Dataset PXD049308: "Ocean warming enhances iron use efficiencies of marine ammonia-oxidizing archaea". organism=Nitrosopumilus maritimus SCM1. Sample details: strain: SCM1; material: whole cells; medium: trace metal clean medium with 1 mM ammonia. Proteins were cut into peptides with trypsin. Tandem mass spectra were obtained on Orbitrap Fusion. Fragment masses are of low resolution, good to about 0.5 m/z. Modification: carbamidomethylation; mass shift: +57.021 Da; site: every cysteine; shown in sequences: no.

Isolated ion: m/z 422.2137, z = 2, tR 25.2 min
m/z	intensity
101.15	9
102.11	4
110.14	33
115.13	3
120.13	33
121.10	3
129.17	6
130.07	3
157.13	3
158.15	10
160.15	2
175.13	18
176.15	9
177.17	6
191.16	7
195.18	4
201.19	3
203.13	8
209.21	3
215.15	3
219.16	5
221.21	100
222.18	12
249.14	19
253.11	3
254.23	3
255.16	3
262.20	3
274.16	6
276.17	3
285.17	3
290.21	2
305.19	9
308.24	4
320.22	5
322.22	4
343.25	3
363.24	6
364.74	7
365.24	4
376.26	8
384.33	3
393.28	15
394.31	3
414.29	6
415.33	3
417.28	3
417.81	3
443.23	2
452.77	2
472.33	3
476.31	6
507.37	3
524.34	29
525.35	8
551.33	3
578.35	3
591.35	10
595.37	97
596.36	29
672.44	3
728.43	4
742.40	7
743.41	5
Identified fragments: 175.13 y1 +R, 322.22 y2 +F, 393.28 y3 +A, 524.34 y4 +M, 595.37 y5 +A, 742.40 y6 +F, 249.14 b2 +TF, 320.22 b3 +A, 157.13 y1-H2O, 158.15 y1-NH3, 305.19 y2-NH3, 376.26 y3-NH3, 578.35 y5-NH3, 221.21 a2, 120.13 immonium F, 394.31 y3 isotope, 525.35 y4 isotope, 596.36 y5 isotope
Proposed sequence: TFAMAFR (0.99)
Theoretical neutral mass: 842.4109 Da | Error: +2.3 ppm | Bonds covered: 6 of 6 | Protein match: K(+)-insensitive pyrophosphate-energized proton pump (hppA, A9A1E8) | Location: 117-123 | Organism: Nitrosopumilus maritimus | Observed mass: 842.413 Da | Order not fixed by the main ion series: none